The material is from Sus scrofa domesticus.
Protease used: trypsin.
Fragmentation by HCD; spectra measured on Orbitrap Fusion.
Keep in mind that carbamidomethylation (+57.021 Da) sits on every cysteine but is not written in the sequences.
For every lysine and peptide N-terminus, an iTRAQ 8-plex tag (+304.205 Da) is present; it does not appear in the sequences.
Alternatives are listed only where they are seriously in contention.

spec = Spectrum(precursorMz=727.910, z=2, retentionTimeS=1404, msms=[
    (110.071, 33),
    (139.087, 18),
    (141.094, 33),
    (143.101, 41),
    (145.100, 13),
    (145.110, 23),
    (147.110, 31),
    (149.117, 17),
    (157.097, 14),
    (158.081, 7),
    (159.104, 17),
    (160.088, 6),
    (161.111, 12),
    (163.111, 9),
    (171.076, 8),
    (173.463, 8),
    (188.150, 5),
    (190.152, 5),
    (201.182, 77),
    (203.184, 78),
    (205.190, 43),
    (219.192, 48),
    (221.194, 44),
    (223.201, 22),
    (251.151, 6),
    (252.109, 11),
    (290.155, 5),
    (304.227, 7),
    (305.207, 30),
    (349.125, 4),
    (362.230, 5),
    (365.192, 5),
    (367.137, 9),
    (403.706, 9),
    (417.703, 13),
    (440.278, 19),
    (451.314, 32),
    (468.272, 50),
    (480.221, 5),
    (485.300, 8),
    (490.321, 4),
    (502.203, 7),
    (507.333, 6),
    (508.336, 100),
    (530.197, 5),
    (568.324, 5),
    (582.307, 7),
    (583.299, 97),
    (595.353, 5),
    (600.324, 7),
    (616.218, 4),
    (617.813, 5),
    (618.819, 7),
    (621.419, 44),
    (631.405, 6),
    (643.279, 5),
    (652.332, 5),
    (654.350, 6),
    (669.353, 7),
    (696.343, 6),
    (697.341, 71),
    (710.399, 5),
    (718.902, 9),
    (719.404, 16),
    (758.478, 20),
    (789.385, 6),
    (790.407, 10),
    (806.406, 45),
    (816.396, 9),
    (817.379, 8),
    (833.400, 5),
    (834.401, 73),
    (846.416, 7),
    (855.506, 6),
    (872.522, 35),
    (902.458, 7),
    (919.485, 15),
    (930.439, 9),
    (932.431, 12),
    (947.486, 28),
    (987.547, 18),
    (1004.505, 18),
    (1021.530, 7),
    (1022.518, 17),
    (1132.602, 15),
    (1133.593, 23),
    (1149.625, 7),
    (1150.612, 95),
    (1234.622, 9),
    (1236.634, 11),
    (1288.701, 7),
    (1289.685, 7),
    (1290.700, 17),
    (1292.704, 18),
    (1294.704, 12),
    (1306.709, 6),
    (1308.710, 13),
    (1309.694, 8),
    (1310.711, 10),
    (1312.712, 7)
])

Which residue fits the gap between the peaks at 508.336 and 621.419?
Gap: 113.083 | Match: leucine or isoleucine (L/I) | Residue mass: 113.084

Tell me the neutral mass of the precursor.
1453.805 Da, where the mass equals 2 times (m/z − 1.00728).

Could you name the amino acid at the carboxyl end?
Lysine, K.

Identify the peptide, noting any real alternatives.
{"YDNHLGK": "99%"}

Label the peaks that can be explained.
110.07 -> imm H | 365.19 -> internal NHL | 417.70 -> b(4)++ | 440.28 -> a(1) | 451.31 -> y(1) | 468.27 -> b(1) | 508.34 -> y(2) | 583.30 -> b(2) | 621.42 -> y(3) | 669.35 -> a(3) | 697.34 -> b(3) | 718.90 -> parent-H2O++ | 758.48 -> y(4) | 806.41 -> a(4) | 816.40 -> b(4)-H2O | 817.38 -> b(4)-NH3 | 834.40 -> b(4) | 872.52 -> y(5) | 919.49 -> a(5) | 947.49 -> b(5) | 987.55 -> y(6) | 1004.51 -> b(6)

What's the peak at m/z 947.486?
The peak at m/z 947.486 is assigned to b(5), which represents the first 5 residues (YDNHL), charge 1+.

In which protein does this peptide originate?
Myosin-7 (MYH7, P79293), residues 553 to 559 (shared; other genes: 22).

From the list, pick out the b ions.
b1, b2, b3, b4, b5 and b6.